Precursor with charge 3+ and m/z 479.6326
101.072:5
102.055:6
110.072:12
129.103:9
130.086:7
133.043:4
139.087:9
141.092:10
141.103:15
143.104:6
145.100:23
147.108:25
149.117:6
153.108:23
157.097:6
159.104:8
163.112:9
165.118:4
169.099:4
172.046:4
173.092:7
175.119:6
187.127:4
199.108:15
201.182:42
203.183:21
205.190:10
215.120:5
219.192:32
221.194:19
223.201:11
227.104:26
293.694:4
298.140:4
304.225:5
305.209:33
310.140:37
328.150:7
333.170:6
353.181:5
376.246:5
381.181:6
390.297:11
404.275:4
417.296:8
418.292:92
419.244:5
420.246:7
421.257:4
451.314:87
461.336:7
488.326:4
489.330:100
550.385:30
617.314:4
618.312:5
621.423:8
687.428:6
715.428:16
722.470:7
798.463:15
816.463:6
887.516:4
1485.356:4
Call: [iTRAQ8plex]-IAPETAVK[iTRAQ8plex]
Estimated probability: 99%
Not ruled out: none
Formula: C51[13C]14H113N15[15N]2O18
Theoretical neutral mass: 1435.8860 Da
Matched intensity: 52%
Bonds covered: 6 of 7
Observed mass: 1435.876 Da
Peak labels: 451.314: y_1, 550.385: y_2, 621.423: y_3, 722.470: y_4, 418.292: b_1, 489.330: b_2, 715.428: b_4, 816.463: b_5, 887.516: b_6, 798.463: b_5-H2O, 390.297: a_1, 461.336: a_2, 687.428: a_4, 173.092: internal TA, 199.108: internal PE-CO, 227.104: internal PE, 298.140: internal APE, 310.140: internal PET-H2O, 328.150: internal PET, 102.055: immonium E

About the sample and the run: This one is from Capra hircus. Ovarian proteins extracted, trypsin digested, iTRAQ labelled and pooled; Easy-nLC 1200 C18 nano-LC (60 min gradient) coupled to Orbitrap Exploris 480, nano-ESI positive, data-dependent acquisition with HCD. Recorded for this sample: strain: Anhui white goat; material: ovary; itraq mix: prepubertal and pubertal ovaries. Digestion of the proteins employed trypsin.